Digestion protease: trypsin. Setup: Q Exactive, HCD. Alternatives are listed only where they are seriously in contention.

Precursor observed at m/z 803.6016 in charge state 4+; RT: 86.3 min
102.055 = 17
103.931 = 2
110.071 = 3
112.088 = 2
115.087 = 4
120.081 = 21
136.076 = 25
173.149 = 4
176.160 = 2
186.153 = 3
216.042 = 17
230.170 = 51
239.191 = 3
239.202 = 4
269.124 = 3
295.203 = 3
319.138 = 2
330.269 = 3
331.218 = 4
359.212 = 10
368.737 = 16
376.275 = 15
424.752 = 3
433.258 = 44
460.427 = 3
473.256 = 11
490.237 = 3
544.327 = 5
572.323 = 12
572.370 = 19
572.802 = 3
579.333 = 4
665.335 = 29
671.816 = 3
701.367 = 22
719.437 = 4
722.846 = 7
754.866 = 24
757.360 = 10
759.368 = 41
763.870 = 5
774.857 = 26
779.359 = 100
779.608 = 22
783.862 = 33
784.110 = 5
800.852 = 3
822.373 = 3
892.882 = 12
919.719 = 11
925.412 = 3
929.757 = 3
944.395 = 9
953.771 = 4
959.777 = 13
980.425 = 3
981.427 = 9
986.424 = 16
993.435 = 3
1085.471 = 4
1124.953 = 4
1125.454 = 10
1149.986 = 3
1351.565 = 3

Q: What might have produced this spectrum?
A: (tmt)-ENVEY(ph)IEREES(ph)DGEYDEFGRK(tmt)
Confidence: 99%

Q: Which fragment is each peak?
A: y1 = 376.275 | y3++ = 295.203 | y4++ = 368.737 | y5++ = 433.258 | y9++ = 665.335 | y10++ = 722.846 | b1 = 359.212 | b2 = 473.256 | b3 = 572.323 | b4 = 701.367 | b5 = 944.395 | b8++ = 671.816 | b10++ = 800.852 | y3-NH3 = 572.370 | y4-NH3 = 719.437 | y11-H3PO4++ = 757.360 | b12-H3PO4++ = 892.882 | b16-H3PO4++ = 1124.953 | a1 = 331.218 | a3 = 544.327 | internal EFGR = 490.237 | imm(E) = 102.055 | imm(R-NH3) = 112.088 | imm(F) = 120.081 | imm(Y) = 136.076 | imm(Y(ph)) = 216.042 | cleaved tag = 230.170

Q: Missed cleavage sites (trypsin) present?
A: n = 2; after R8 and R20.